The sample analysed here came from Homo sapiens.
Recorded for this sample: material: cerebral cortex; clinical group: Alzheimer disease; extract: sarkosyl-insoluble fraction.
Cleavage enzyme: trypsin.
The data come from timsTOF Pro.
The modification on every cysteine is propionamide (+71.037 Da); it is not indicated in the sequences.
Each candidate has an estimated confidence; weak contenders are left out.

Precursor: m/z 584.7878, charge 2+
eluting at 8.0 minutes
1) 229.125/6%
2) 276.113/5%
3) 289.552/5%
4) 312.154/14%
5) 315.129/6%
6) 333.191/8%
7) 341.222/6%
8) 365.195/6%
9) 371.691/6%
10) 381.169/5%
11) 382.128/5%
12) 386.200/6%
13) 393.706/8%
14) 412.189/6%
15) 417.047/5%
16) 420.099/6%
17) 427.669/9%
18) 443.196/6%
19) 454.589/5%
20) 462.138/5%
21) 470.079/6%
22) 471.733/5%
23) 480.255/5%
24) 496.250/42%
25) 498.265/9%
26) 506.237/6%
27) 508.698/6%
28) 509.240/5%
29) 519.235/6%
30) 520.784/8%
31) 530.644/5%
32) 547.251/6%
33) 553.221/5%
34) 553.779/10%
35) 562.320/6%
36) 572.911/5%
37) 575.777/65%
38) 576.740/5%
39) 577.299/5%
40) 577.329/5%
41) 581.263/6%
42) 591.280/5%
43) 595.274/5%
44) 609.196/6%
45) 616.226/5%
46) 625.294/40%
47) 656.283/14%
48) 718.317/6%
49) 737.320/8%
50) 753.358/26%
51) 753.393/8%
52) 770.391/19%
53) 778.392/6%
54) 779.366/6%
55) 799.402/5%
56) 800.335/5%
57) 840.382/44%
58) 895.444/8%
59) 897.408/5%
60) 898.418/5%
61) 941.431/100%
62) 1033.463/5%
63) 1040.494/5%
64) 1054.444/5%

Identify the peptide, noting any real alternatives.
QVTSQEYSAR
Certainty: 99%

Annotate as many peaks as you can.
941.431 -> y8, 575.777 -> prec-18^2, 840.382 -> y7, 496.250 -> y4, 625.294 -> y5, 753.358 -> y6, 312.154 -> b3-17, 656.283 -> b6-17, 333.191 -> y3, 1040.494 -> y9

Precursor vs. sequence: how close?
The calculated m/z comes out at 584.7833, for an error of +7.7 ppm.

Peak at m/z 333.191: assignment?
m/z 333.191 = y3; the last 3 residues (SAR), charge 1+.

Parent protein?
Contactin-1 (CNTN1, Q12860), residues 858 to 867.

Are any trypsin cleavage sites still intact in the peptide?
No.